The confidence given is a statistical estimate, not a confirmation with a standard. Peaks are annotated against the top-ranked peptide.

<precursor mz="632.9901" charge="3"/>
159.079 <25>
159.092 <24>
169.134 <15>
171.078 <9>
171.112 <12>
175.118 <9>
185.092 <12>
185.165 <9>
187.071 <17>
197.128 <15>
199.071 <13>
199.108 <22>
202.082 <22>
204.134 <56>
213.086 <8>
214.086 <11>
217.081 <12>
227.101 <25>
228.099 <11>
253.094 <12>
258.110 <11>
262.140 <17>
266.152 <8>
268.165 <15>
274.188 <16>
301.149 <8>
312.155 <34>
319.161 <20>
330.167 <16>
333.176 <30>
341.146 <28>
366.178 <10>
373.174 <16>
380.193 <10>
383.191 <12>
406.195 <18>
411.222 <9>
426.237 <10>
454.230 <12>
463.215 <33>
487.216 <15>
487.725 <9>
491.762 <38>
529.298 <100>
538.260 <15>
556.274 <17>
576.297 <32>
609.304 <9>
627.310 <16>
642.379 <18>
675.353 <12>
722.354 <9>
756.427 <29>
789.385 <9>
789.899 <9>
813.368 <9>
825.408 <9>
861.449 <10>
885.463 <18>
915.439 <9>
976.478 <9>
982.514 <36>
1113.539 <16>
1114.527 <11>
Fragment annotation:
  262.14 y2
  333.18 y3
  529.30 y5
  642.38 y6
  756.43 y7
  885.46 y8
  982.51 y9
  491.76 y9²⁺
  217.08 b2
  330.17 b3
  915.44 b9
  199.07 b2-H2O
  312.16 b3-H2O
  411.22 b4-H2O
  627.31 parent-NH3³⁺
  268.17 internal-PVA
  301.15 internal-VNS
  341.15 internal-PEN
  383.19 internal-GLDP
  454.23 internal-PENL
Likeliest peptide: ESIVNSGLDPENLPVADK
Confidence: firm, 99%
Could also be: -
Modified residues: none; Molecular formula: C81H133N21O31; Backbone bonds with an ion: 9 of 17; Protein: 2-nitropropane dioxygenase (nppD, Q1LRW8); Position in protein: 252-269; Species: Cupriavidus metallidurans

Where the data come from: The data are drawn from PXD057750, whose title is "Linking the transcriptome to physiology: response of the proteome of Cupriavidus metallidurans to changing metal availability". Sampled organism(s): Cupriavidus metallidurans CH34. Recorded for this sample: medium: Tris-buffered mineral salt medium with sodium gluconate. enzyme=trypsin. Fragmentation was carried out by HCD, with Orbitrap Exploris 480 as the instrument.